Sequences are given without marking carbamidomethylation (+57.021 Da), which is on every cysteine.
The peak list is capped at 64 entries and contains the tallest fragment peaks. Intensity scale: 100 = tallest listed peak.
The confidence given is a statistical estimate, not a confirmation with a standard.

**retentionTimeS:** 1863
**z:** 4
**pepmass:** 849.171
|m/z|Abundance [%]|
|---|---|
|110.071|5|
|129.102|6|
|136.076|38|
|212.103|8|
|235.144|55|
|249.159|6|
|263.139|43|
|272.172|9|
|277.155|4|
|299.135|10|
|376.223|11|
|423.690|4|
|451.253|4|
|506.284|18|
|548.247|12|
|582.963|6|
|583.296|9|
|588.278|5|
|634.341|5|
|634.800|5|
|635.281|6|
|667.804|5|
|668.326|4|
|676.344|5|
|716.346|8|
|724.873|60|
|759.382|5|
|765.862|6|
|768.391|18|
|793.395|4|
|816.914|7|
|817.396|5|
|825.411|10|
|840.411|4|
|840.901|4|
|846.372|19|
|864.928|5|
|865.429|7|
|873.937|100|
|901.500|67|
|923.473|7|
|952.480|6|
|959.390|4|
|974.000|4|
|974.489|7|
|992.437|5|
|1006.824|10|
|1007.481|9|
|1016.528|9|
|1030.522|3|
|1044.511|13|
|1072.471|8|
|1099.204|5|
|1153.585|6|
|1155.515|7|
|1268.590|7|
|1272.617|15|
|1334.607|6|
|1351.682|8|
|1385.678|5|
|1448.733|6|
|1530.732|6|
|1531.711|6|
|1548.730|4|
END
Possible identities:
* VYLYSSHPGQSDLTVPNSPPTHDPGLQPHPR [99%]
PTMs: none; Monoisotopic mass: 3392.6538 Da; Cleavages seen: 16 of 30
Peak labels: {"110.07": "Imm-H", "136.08": "Imm-Y", "212.10": "internal-PN", "235.14": "a2", "249.16": "internal-YL-CO", "263.14": "b2", "272.17": "y2", "277.16": "internal-YL", "299.14": "internal-PNS", "376.22": "b3", "451.25": "y8²⁺", "506.28": "y4", "548.25": "internal-PPTHD", "582.96": "y16³⁺", "583.30": "y16³⁺ isotope", "634.34": "y5", "667.80": "b12²⁺", "676.34": "y12²⁺", "724.87": "y13²⁺", "759.38": "y14-H2O²⁺", "765.86": "b14-H2O²⁺", "768.39": "y14²⁺", "793.40": "b22³⁺", "825.41": "y15²⁺", "864.93": "y16-H2O²⁺", "865.43": "y16-NH3²⁺", "873.94": "y16²⁺", "901.50": "y8", "923.47": "y17²⁺", "974.00": "y18²⁺", "1006.82": "y28³⁺", "1016.53": "y9", "1044.51": "y29³⁺", "1153.59": "y10", "1334.61": "b12", "1351.68": "y12", "1448.73": "y13", "1530.73": "b14-H2O", "1531.71": "b14-NH3", "1548.73": "b14"}

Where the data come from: Recorded for this sample: run type: standard. For these spectra the fragmentation method was HCD. The sample consists of synthetic peptides.